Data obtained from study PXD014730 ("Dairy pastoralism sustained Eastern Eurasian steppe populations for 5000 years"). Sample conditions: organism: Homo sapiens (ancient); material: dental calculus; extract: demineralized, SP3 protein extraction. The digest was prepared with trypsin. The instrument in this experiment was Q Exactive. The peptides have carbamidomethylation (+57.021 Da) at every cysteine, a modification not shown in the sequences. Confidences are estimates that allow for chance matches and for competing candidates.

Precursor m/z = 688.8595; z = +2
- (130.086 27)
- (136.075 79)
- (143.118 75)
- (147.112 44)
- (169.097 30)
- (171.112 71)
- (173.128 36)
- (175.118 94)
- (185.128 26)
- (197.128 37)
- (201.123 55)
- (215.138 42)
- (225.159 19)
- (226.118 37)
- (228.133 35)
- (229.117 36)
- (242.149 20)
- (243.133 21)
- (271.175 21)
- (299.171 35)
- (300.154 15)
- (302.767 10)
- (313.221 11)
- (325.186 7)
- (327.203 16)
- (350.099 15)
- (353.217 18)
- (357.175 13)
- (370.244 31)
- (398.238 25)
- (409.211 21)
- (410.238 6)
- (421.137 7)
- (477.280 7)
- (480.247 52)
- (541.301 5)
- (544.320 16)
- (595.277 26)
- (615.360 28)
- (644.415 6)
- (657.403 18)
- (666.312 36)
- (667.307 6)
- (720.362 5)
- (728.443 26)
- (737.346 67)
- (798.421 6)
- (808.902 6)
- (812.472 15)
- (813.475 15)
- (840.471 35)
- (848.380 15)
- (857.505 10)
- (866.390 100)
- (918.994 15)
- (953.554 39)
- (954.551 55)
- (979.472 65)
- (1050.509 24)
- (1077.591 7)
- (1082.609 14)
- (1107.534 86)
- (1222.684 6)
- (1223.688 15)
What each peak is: 130.086 -> y1-17; 143.118 -> a2; 147.112 -> y1; 171.112 -> b2; 185.128 -> int. AI; 215.138 -> int. IE-28; 228.133 -> int. VGA; 242.149 -> int. GAI; 243.133 -> int. IE; 327.203 -> b4; 350.099 -> int. DAM(+31.99); 370.244 -> a5; 398.238 -> b5; 409.211 -> y3; 421.137 -> int. ADAM(+31.99); 480.247 -> y4; 595.277 -> y5; 666.312 -> y6; 737.346 -> y7; 848.380 -> y8-18; 866.390 -> y8; 979.472 -> y9; 1050.509 -> y10; 1107.534 -> y11
Peptide: GLVGAIEAADAM(+31.99)VK, probability 0.85
Precursor error: +2.0 ppm | Matched intensity: 51% | Neutral mass: 1375.704 Da